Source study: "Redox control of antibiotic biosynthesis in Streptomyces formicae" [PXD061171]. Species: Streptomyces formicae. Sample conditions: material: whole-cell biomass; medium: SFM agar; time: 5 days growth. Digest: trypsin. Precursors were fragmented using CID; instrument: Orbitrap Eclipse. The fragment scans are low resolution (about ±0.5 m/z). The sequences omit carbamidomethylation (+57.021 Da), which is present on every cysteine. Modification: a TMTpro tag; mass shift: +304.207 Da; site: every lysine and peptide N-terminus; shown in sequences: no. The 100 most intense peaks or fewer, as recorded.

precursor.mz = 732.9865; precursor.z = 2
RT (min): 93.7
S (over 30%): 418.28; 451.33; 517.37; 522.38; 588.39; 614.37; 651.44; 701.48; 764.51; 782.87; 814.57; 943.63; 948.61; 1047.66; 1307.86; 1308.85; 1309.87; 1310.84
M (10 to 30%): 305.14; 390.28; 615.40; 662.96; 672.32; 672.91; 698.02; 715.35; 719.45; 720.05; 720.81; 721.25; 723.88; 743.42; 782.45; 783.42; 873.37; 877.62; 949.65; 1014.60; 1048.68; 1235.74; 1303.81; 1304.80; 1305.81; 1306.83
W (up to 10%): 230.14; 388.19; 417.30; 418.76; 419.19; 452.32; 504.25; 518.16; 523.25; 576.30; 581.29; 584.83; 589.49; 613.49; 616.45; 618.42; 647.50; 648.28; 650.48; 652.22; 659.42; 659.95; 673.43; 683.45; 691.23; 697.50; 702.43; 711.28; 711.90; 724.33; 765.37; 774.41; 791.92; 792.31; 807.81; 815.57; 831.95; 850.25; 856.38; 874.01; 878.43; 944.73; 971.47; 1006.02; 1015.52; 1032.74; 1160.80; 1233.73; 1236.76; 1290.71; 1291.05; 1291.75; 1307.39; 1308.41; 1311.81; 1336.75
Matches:
  IVALLEAK | 0.99
Modifications: only the fixed ones
Elemental formula: C56[13C]14H123N11[15N]4O17
Calculated mass: 1463.9572 Da
Explained intensity: 49%
Annotated peaks: a(1) at 390.28 | b(1) at 418.28 | y(1) at 451.33 | y(1)+i at 452.32 | y(2)-H2O at 504.25 | b(2) at 517.37 | y(2) at 522.38 | y(2)+i at 523.25 | b(3) at 588.39 | b(3)+i at 589.49 | y(3) at 651.44 | b(4)-H2O at 683.45 | b(4) at 701.48 | b(4)+i at 702.43 | precursor-H2O²⁺ at 723.88 | y(4) at 764.51 | y(4)+i at 765.37 | b(5) at 814.57 | b(5)+i at 815.57 | y(5) at 877.62 | y(5)+i at 878.43 | b(6) at 943.63 | b(6)+i at 944.73 | y(6) at 948.61 | y(6)+i at 949.65 | b(7) at 1014.60 | b(7)+i at 1015.52 | y(7) at 1047.66 | y(7)+i at 1048.68